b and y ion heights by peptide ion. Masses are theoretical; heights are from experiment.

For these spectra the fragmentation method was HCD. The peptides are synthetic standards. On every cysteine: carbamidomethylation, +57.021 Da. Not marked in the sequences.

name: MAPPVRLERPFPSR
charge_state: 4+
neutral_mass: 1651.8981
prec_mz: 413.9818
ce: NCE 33
mass  abundance  ion
175.12  6.0  y1
203.08  4.0  b2
359.20  5.0  y3
380.22  3.0  y6++
451.93  37.0  y11+++
464.59  1.0  b12+++
484.28  100.0  y12+++
501.28  2.0  y8++
506.27  2.0  y4
507.96  47.0  y13+++
603.32  13.0  y5
647.86  7.0  b11++
677.39  6.0  y11++

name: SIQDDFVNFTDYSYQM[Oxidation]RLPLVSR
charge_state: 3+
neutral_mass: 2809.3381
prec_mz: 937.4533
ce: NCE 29
mass  abundance  ion
175.12  12.3  y1
201.12  29.6  b2
262.15  3.7  y2
329.18  18.5  b3
444.21  6.2  b4
494.29  1.2  y8++
558.32  2.5  y9++
559.24  8.6  b5
571.36  9.9  y5
639.85  4.9  y10++
683.37  8.6  y11++
684.44  3.7  y6
706.30  6.2  b6
764.90  46.9  y12++
805.37  2.5  b7
822.41  16.1  y13++
872.94  39.5  y14++
946.47  39.5  y15++
1003.49  100.0  y16++
1053.03  51.9  y17++
1066.48  2.5  b9
1126.56  35.8  y18++
1184.08  24.7  y19++
1241.59  42.0  y20++
1275.10  7.4  b21++
1305.62  21.0  y21++

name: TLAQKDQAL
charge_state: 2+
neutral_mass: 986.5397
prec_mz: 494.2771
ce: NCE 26
mass  abundance  ion
132.10  9.0  y1
203.14  8.0  y2
215.14  46.0  b2
286.18  7.0  b3
387.21  6.0  y7++
393.21  4.0  b7++
414.23  2.0  b4
428.73  5.0  b8++
443.75  3.0  y8++
574.32  12.0  y5
657.36  2.0  b6
702.38  17.0  y6
773.42  100.0  y7
785.42  8.0  b7
856.45  10.0  b8
886.50  2.0  y8

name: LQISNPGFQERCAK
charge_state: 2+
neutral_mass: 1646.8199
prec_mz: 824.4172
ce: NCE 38
mass  abundance  ion
147.11  7.0  y1
242.15  100.0  b2
355.23  3.0  b3
378.18  4.0  y3
534.28  11.0  y4
546.77  27.0  y9++
663.32  5.0  y5
791.38  10.0  y6
938.45  9.0  y7
995.47  14.0  y8
1092.53  72.0  y9
1206.57  15.0  y10
1293.60  31.0  y11
1406.68  16.0  y12